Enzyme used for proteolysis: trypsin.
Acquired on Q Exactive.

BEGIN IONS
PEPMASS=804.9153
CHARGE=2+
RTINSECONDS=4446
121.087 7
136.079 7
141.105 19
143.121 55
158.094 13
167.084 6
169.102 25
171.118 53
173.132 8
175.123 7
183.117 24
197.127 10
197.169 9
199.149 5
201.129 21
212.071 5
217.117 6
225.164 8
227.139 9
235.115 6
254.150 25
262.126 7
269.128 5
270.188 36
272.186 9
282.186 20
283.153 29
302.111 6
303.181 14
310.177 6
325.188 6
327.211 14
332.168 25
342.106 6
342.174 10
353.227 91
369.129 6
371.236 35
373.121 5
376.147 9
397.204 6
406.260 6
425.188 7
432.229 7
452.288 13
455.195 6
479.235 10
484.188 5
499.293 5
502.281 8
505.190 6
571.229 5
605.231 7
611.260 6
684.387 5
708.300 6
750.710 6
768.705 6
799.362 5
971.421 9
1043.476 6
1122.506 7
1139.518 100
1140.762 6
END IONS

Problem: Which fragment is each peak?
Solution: y1 (175.12), y2 (303.18), y3 (432.23), y7 (971.42), y9 (1139.52), b2 (171.12), b3 (270.19), b4 (371.24), y1-NH3 (158.09), y9-NH3 (1122.51), b4-H2O (353.23), b5-H2O (452.29), a2 (143.12), internal PA-CO (141.11), internal PA (169.10), internal VT-CO (173.13), internal VT-H2O (183.12), internal VV (199.15), internal VT (201.13), internal AY (235.12), internal FN (262.13), internal PAY (332.17), internal YFN (425.19), internal PAYF (479.24), imm. Y (136.08)

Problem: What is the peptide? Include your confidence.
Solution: AVVTVPAYFNDEQR [high, 99%]

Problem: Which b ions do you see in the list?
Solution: b2, b3 and b4.

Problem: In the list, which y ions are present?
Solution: y1, y2, y3, y7 and y9.

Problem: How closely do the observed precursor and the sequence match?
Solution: Calc. m/z 804.9045, error +13.5 ppm.

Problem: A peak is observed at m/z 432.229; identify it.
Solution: m/z 432.229, ion y3, the last 3 residues (EQR), charge 1+.